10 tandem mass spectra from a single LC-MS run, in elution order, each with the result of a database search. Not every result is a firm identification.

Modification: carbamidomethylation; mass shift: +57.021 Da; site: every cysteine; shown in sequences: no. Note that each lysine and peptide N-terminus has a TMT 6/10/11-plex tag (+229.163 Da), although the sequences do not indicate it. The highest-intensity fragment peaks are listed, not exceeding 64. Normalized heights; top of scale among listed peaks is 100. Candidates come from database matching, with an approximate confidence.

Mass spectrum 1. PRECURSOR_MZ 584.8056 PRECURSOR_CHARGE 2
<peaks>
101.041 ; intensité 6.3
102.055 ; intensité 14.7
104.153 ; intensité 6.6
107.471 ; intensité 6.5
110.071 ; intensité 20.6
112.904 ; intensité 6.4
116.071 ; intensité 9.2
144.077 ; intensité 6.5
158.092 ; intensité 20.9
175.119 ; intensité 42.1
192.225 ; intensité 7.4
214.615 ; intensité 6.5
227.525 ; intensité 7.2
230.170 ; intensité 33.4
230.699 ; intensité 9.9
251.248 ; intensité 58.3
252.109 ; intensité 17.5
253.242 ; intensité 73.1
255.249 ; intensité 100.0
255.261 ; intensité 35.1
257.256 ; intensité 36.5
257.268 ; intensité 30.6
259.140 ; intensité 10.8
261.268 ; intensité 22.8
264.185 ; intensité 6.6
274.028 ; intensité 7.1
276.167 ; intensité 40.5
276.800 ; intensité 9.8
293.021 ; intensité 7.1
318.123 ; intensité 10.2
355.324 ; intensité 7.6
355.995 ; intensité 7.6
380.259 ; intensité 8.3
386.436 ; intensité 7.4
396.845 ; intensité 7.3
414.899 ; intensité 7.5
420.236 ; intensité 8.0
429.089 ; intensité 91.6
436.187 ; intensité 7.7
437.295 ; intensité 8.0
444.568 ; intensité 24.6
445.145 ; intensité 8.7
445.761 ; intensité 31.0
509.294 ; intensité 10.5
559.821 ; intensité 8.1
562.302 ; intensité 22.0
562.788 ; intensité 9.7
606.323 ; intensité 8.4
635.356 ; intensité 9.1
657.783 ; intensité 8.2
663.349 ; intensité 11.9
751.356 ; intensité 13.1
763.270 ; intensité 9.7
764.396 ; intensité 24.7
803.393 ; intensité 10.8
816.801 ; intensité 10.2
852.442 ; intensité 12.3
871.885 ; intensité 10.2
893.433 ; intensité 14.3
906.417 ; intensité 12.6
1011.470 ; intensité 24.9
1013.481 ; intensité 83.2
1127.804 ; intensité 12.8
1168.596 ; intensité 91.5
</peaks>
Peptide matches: {"TSSGTTETR": "90%"}
Intensity explained: 27%
Fragment assignments: Imm-E at 102.055, y1-NH3 at 158.092, y1 at 175.119, tag ion at 230.170, y2-NH3 at 259.140, y2 at 276.167, b4 at 562.302, a5 at 635.356, b5 at 663.349, y7 at 751.356, b6 at 764.396, b7 at 893.433, p at 1168.596

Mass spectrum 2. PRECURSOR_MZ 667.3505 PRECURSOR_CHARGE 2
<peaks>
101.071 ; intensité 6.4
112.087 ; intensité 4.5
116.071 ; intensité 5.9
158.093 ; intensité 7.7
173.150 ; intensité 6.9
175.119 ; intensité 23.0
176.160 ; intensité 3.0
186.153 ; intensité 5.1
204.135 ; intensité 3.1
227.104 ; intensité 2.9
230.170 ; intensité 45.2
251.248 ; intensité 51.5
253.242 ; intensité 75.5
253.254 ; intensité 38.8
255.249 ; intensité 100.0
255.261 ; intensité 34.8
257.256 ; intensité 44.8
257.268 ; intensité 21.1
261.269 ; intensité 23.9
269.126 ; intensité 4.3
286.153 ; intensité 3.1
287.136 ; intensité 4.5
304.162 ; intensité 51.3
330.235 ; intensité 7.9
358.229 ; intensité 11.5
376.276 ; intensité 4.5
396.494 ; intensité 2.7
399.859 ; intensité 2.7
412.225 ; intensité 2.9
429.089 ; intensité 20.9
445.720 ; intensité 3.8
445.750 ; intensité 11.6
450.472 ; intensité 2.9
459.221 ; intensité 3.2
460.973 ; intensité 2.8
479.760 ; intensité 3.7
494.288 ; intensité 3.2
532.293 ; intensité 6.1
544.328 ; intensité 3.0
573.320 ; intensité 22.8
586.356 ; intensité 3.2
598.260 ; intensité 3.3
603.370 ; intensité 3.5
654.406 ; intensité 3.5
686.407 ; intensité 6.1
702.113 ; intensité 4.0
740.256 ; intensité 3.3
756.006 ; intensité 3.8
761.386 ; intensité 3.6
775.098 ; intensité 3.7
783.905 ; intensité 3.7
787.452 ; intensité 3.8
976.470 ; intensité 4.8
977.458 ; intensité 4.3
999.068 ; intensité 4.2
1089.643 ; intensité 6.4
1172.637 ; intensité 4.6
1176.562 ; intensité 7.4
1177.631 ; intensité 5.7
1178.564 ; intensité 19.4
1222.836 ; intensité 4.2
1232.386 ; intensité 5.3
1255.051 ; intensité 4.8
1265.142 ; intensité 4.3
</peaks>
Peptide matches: {"QSQLTQDER": "75%"}
Fragment assignments: Imm-Q at 101.071, Imm-R-NH3 at 112.087, y1-NH3 at 158.093, y1 at 175.119, tag ion at 230.170, y2-H2O at 286.153, y2-NH3 at 287.136, y2 at 304.162, a1 at 330.235, b1 at 358.229, b3 at 573.320, b4 at 686.407, y6 at 761.386, b5 at 787.452, y8 at 976.470

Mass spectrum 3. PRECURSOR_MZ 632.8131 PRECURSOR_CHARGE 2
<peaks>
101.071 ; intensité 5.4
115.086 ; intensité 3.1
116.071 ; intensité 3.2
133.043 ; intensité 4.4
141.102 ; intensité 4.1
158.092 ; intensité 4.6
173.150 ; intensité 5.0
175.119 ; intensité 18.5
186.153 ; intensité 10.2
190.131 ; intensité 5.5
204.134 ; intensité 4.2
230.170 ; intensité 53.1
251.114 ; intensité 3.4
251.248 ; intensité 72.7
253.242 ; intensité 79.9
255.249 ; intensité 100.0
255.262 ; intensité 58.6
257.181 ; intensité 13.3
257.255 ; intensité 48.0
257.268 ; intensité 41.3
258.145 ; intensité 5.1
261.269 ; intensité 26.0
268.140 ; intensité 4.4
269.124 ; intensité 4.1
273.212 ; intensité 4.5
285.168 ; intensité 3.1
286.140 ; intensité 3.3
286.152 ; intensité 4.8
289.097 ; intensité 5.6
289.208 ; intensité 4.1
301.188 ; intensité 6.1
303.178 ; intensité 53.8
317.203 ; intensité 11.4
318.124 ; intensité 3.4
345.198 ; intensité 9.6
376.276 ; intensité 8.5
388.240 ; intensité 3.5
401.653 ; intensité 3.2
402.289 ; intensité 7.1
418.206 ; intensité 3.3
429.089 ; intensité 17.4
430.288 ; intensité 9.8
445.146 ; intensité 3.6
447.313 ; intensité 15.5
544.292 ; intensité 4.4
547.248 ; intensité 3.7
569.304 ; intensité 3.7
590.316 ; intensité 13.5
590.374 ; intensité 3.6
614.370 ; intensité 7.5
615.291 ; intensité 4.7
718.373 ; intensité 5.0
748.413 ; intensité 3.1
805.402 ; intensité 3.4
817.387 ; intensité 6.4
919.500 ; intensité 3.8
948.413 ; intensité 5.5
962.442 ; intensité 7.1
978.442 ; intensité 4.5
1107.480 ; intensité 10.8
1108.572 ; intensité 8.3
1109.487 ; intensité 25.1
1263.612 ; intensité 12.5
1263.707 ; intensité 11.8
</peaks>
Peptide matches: {"SLCQEDQR": "95%"}
Intensity explained: 24%
Fragment assignments: Imm-Q at 101.071, Imm-C(cam) at 133.043, y1-NH3 at 158.092, y1 at 175.119, tag ion at 230.170, y2-H2O at 285.168, y2-NH3 at 286.152, a1 at 289.208, y2 at 303.178, b1 at 317.203, a2 at 402.289, y3 at 418.206, b2 at 430.288, y4 at 547.248, b3 at 590.316, b4 at 718.373, y7 at 948.413, b6 at 962.442

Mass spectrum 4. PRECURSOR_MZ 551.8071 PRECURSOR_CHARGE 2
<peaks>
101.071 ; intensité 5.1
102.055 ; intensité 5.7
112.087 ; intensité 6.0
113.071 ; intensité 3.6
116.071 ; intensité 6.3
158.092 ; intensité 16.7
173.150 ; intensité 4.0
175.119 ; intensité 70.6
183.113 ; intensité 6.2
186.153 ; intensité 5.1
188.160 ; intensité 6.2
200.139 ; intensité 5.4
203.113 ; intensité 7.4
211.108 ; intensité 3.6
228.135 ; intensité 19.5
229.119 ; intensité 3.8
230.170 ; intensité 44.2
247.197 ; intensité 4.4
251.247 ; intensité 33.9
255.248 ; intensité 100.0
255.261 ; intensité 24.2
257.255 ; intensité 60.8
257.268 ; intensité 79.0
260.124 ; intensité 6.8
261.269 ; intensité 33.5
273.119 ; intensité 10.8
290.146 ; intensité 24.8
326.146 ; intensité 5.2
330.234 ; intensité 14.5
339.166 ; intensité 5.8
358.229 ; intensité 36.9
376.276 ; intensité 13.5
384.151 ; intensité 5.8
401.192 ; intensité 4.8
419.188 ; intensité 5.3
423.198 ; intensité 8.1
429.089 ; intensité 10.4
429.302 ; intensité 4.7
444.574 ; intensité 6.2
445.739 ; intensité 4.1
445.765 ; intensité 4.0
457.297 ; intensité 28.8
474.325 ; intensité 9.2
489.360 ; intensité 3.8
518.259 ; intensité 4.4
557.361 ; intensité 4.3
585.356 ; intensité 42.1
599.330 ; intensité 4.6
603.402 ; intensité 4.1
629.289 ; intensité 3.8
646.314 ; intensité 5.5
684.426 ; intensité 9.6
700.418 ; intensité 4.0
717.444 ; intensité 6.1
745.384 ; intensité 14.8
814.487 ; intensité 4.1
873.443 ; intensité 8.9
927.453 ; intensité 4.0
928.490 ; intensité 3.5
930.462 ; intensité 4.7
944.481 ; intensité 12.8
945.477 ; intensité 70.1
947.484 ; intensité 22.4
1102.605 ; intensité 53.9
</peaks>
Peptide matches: {"QVQVEDR": "90%"}
Intensity explained: 39%
Fragment assignments: Imm-Q at 101.071, Imm-E at 102.055, Imm-R-NH3 at 112.087, y1-NH3 at 158.092, y1 at 175.119, tag ion at 230.170, y2-NH3 at 273.119, y2 at 290.146, a1 at 330.234, b1 at 358.229, y3 at 419.188, a2 at 429.302, b2 at 457.297, y4 at 518.259, a3 at 557.361, b3 at 585.356, y5-NH3 at 629.289, y5 at 646.314, b4 at 684.426, y6 at 745.384, b6 at 928.490, p at 1102.605

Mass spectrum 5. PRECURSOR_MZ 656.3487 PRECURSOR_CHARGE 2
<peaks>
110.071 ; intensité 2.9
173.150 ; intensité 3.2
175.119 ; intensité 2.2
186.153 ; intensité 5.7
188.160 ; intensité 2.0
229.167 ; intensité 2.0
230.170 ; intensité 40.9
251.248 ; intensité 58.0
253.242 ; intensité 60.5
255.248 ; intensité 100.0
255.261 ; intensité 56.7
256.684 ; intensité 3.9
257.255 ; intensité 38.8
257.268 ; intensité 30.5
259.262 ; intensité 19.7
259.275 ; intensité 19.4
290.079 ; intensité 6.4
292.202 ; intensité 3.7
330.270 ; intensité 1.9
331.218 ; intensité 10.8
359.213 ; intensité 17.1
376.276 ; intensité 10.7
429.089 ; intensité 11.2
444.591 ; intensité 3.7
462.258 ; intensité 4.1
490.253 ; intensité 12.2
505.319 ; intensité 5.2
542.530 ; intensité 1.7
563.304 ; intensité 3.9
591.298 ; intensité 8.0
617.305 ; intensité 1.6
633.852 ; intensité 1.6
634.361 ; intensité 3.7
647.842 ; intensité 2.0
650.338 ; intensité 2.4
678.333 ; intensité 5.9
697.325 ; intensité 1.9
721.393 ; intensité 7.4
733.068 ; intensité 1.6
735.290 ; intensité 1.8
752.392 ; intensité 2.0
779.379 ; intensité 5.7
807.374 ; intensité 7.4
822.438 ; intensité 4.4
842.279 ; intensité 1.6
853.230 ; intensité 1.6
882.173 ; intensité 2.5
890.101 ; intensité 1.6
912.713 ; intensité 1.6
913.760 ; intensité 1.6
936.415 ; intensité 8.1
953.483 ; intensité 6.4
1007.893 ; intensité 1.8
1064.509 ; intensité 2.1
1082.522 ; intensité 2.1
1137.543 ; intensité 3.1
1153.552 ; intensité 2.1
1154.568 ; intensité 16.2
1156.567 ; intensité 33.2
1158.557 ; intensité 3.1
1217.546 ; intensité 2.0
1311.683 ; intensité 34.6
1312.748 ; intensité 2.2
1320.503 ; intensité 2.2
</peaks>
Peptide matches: {"EMTSEEK": "90%"}
Intensity explained: 27%
Fragment assignments: tag ion at 230.170, a1 at 331.218, b1 at 359.213, y1 at 376.276, a2 at 462.258, b2 at 490.253, y2 at 505.319, a3 at 563.304, b3 at 591.298, y3 at 634.361, a4 at 650.338, b4 at 678.333, y4 at 721.393, a5 at 779.379, b5 at 807.374, y5 at 822.438, b6 at 936.415, y6 at 953.483, p at 1311.683

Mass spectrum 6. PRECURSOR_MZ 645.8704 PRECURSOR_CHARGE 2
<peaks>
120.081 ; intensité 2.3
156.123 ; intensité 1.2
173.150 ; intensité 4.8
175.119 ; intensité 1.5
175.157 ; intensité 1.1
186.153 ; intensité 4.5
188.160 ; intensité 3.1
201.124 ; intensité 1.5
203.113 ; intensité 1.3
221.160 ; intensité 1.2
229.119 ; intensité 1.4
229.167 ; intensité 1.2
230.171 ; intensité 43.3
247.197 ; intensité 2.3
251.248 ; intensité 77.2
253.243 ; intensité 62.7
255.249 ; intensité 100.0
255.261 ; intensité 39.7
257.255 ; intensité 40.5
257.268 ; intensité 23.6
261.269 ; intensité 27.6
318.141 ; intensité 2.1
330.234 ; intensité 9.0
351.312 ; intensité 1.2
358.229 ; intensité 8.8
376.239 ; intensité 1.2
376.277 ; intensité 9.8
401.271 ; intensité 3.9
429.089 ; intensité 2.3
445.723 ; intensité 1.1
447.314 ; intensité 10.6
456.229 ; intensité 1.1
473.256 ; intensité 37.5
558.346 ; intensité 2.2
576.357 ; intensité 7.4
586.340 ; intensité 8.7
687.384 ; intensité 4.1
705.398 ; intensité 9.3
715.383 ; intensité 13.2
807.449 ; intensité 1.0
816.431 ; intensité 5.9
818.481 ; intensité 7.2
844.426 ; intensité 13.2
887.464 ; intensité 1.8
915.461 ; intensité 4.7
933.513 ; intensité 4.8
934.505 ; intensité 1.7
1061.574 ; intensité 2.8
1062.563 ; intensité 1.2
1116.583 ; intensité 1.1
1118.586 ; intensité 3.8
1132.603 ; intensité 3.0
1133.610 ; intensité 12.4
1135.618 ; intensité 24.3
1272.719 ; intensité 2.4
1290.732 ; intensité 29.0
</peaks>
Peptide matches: {"QDIEEAK": "95%"}
Intensity explained: 33%
Fragment assignments: tag ion at 230.171, a1 at 330.234, b1 at 358.229, y1 at 376.277, y2 at 447.314, b2-NH3 at 456.229, b2 at 473.256, a3 at 558.346, y3 at 576.357, b3 at 586.340, y4-H2O at 687.384, y4 at 705.398, b4 at 715.383, a5 at 816.431, y5 at 818.481, b5 at 844.426, a6 at 887.464, b6 at 915.461, y6 at 933.513, p at 1290.732

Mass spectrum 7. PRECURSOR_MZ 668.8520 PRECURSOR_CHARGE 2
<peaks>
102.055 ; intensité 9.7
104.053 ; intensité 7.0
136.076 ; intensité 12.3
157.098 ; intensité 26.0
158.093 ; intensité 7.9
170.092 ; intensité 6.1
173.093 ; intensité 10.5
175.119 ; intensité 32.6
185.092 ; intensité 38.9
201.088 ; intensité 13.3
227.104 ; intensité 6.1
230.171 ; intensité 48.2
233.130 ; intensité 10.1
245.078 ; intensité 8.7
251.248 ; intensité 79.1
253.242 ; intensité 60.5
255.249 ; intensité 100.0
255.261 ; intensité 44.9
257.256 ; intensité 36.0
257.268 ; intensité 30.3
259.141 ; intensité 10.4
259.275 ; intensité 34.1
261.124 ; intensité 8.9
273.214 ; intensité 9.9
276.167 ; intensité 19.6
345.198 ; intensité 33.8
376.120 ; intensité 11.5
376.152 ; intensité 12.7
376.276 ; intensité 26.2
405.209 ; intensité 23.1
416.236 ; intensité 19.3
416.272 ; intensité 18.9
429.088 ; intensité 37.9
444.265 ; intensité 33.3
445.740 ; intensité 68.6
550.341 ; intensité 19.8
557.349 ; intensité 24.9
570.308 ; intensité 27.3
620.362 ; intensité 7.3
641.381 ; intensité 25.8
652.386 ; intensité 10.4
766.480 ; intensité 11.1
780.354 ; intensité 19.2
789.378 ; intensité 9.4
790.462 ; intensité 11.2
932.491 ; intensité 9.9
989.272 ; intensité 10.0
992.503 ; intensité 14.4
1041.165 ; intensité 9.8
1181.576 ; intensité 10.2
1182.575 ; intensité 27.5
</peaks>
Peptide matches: {"DVLPYDETR": "85%"}
Intensity explained: 27%
Fragment assignments: Imm-E at 102.055, Imm-Y at 136.076, y1-NH3 at 158.093, y1 at 175.119, tag ion at 230.171, y2-NH3 at 259.141, y2 at 276.167, b1 at 345.198, int. PYD at 376.152, y3 at 405.209, a2 at 416.272, b2 at 444.265, b3 at 557.349, y6 at 780.354, b6 at 932.491, y8 at 992.503

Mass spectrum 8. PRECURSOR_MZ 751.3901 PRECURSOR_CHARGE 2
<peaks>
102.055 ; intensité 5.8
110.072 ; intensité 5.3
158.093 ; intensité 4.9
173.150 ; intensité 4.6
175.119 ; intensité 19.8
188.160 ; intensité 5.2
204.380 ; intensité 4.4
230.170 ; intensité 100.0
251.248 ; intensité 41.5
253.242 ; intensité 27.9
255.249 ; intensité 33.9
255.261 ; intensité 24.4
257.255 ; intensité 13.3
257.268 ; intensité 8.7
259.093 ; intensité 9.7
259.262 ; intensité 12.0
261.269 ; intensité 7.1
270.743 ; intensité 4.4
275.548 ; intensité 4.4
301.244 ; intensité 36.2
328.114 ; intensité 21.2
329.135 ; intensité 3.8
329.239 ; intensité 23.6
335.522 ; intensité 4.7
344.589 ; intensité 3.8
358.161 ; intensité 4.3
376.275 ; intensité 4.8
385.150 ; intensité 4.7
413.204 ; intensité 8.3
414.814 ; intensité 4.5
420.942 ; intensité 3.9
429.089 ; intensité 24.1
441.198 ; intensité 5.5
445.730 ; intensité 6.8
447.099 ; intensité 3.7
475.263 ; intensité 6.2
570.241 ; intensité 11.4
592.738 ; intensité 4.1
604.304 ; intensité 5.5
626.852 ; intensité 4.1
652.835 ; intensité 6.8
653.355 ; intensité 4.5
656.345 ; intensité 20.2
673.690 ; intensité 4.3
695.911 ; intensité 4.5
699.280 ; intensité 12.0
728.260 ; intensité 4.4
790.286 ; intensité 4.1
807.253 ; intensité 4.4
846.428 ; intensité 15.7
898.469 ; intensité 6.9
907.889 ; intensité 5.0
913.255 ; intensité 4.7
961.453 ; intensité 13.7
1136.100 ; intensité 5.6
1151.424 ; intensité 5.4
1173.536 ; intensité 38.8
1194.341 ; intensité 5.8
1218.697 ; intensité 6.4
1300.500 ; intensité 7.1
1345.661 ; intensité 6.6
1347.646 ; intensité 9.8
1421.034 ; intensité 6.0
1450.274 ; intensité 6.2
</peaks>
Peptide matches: {"VPDDLEEVSNR": "90%"}
Intensity explained: 47%
Fragment assignments: Imm-E at 102.055, y1-NH3 at 158.093, y1 at 175.119, tag ion at 230.170, a1 at 301.244, int. PDD at 328.114, b1 at 329.239, int. DLE at 358.161, int. PDDL at 441.198, y4 at 475.263, int. PDDLE at 570.241, y5 at 604.304, b4 at 656.345, int. PDDLEE at 699.280, y7 at 846.428, b6 at 898.469, y8 at 961.453, y10 at 1173.536

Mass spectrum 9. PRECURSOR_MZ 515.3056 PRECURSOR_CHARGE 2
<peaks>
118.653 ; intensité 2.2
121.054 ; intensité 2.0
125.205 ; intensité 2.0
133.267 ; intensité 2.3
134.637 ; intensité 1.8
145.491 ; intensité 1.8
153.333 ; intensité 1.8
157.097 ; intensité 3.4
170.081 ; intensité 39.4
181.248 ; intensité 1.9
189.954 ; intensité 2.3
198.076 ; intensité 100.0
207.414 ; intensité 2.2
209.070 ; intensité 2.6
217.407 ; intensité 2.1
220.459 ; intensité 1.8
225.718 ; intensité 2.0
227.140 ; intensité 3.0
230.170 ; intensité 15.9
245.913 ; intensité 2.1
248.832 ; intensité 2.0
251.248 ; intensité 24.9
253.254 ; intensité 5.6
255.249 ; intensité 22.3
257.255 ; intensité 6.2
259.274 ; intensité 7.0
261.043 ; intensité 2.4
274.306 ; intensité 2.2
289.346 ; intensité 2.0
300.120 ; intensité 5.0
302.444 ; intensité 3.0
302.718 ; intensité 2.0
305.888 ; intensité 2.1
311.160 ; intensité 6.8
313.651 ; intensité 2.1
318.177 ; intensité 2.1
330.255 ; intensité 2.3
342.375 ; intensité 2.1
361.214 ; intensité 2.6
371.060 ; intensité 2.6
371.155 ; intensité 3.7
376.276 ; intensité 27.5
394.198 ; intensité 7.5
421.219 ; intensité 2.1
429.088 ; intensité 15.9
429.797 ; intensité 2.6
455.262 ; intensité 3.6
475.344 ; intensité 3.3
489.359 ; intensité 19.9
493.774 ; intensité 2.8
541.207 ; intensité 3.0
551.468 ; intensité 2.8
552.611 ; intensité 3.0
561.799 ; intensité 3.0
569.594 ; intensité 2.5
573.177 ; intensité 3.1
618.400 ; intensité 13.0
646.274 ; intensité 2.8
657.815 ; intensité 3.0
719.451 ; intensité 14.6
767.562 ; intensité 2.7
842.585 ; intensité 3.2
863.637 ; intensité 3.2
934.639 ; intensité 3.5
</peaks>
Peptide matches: no reliable match

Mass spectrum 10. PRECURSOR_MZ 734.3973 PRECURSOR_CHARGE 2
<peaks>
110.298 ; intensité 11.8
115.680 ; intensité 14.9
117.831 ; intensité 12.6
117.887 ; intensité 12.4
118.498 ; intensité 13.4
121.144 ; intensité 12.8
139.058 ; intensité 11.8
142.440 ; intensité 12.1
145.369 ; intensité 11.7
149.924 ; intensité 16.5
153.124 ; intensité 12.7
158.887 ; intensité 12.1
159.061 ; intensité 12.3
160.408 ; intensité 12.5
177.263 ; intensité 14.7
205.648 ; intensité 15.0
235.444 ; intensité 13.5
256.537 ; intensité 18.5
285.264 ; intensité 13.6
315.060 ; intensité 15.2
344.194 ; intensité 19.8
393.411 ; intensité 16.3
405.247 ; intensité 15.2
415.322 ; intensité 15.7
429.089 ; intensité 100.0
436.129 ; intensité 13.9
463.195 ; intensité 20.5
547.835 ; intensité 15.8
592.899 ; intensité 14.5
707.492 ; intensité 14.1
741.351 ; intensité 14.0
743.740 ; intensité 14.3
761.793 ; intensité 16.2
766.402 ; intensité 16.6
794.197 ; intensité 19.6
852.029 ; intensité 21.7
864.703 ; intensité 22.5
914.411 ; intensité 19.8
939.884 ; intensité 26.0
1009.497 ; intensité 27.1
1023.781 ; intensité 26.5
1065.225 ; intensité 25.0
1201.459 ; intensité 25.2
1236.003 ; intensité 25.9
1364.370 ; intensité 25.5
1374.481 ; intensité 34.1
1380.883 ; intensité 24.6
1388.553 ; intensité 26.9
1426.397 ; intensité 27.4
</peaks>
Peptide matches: no reliable match

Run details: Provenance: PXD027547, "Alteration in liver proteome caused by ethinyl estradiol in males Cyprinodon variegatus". Taxonomy: Cyprinodon variegatus. Conditions of this sample: run type: fraction series; material: liver; sex: male; TMT mix: 5 ethinyl estradiol 100 ng/L pools and 5 solvent control (DMSO) pools; time: 7 days exposure. Proteolysis was carried out with trypsin. Recorded on LTQ Orbitrap Elite.